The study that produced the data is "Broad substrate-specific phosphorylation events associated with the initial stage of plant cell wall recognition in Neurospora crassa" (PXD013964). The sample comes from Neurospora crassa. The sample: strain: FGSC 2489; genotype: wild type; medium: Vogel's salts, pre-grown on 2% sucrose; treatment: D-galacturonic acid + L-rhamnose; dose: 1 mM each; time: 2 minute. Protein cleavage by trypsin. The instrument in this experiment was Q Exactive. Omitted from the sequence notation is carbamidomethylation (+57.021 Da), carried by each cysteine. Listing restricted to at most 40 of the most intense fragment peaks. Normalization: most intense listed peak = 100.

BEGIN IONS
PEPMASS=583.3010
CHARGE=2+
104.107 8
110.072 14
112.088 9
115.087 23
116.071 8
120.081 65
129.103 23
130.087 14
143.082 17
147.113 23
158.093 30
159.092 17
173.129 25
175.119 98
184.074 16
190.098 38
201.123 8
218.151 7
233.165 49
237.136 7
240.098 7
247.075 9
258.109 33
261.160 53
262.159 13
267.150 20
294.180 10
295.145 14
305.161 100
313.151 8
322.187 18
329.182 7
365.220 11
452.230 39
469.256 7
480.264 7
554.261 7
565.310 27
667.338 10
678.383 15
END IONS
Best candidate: AADMVLAEFAK - near certain, 99%
Mods: none
Bond coverage: 6 of 10
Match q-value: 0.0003
Measured neutral mass: 1164.587 Da
Assignments: 147.11 [y1]; 218.15 [y2]; 365.22 [y3]; 678.38 [y6]; 143.08 [b2]; 258.11 [b3]; 129.10 [y1-H2O]; 130.09 [y1-NH3]; 201.12 [y2-NH3]; 240.10 [b3-H2O]; 115.09 [a2]; 120.08 [Imm-F]